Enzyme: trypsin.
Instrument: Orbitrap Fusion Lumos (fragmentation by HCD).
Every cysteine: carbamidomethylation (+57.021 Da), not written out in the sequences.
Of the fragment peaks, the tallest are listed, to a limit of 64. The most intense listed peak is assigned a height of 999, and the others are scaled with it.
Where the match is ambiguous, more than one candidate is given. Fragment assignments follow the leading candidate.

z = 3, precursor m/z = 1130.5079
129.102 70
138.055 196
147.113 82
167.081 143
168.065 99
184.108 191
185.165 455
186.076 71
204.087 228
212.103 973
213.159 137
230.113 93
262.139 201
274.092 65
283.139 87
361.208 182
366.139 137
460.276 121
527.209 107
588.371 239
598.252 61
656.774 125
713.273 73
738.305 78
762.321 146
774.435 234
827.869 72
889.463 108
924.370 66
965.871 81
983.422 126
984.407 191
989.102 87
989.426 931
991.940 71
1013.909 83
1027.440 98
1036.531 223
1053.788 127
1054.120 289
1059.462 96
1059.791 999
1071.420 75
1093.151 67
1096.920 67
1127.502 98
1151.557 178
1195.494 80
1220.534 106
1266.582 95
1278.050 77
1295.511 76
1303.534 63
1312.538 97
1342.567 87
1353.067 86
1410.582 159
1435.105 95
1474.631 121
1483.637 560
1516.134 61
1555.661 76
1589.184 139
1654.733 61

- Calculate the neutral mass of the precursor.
  It is 3388.502 Da, since (m/z − 1.00728) × 3 gives that value.

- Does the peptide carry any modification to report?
  Yes (deamidation on Q20).

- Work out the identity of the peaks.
  - y29^3, 1059.79
- int. PN, 212.10
- b19-17^2, 989.43
- y27^2, 1483.64
- a2, 185.17
- y5, 588.37
- y7, 774.44
- y9, 1036.53
- y2, 262.14
- int. PN-28, 184.11
- y3, 361.21
- y10, 1151.56
- y29^2, 1589.18
- b2, 213.16
- y18-17^2, 983.42
- y27-18^2, 1474.63
- y4, 460.28
- y8, 889.46
- int. PGQED, 527.21
- y22^2, 1220.53
- y20^2, 1127.50
- y28^3, 1027.44
- y26^2, 1435.11
- y11, 1266.58
- int. PGQ, 283.14
- y24^2, 1342.57
- y1, 147.11
- y23^2, 1278.05
- y13, 1555.66
- y14^2, 827.87
- y18^2, 991.94
- y1-18, 129.10
- y14, 1654.73

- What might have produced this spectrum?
  #1 LVPNPGQEDADRDGVGDVCQ[Deamidated]DDFDADKVVDK (prob. 0.99)